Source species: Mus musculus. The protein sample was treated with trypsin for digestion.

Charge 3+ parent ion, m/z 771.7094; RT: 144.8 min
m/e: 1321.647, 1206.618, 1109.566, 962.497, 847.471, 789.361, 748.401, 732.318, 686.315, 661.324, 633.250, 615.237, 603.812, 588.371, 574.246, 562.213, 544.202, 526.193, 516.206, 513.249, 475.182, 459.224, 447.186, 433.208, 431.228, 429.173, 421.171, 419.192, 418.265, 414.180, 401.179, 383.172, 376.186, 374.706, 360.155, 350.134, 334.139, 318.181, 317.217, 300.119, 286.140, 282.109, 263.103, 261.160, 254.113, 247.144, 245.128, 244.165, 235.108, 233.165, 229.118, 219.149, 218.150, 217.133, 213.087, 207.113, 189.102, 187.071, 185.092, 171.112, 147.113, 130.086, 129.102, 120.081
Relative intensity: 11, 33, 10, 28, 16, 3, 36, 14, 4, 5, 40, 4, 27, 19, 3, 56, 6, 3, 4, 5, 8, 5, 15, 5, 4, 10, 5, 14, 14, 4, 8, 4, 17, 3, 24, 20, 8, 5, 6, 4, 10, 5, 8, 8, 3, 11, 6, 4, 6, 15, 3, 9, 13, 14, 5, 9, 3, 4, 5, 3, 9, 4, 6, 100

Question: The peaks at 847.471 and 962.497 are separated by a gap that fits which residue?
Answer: With a residue mass of 115.027, aspartate (D) matches the gap of 115.026.

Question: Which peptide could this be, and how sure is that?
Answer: (pyro)-QTSFDAVFLDPFDVC(cam)GLTVAK
ID confidence: almost certain

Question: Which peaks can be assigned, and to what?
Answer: [(147.113, "y1"), (218.150, "y2"), (317.217, "y3"), (418.265, "y4"), (588.371, "y6"), (748.401, "y7"), (374.706, "y7^2"), (847.471, "y8"), (962.497, "y9"), (1109.566, "y10"), (1206.618, "y11"), (603.812, "y11^2"), (1321.647, "y12"), (661.324, "y12^2"), (213.087, "b2"), (300.119, "b3"), (447.186, "b4"), (562.213, "b5"), (633.250, "b6"), (732.318, "b7"), (129.102, "y1-H2O"), (130.086, "y1-NH3"), (282.109, "b3-H2O"), (429.173, "b4-H2O"), (544.202, "b5-H2O"), (615.237, "b6-H2O"), (185.092, "a2"), (419.192, "a4"), (171.112, "int. AV"), (187.071, "int. DA"), (207.113, "int. SF-CO"), (217.133, "int. PF-CO"), (219.149, "int. VF-CO"), (229.118, "int. LD"), (233.165, "int. FL-CO"), (235.108, "int. SF"), (245.128, "int. PF"), (247.144, "int. VF"), (261.160, "int. FL"), (263.103, "int. FD"), (286.140, "int. DAV"), (318.181, "int. AVF"), (334.139, "int. FDA"), (350.134, "int. SFD"), (360.155, "int. DPF"), (376.186, "int. FLD"), (421.171, "int. SFDA"), (433.208, "int. FDAV"), (459.224, "int. PFDV"), (475.182, "int. DPFD"), (120.081, "immonium F")]

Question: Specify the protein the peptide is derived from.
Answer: UDP-glucuronosyltransferase 1A7 (Ugt1a7, Q6ZQM8), residues 140 to 160.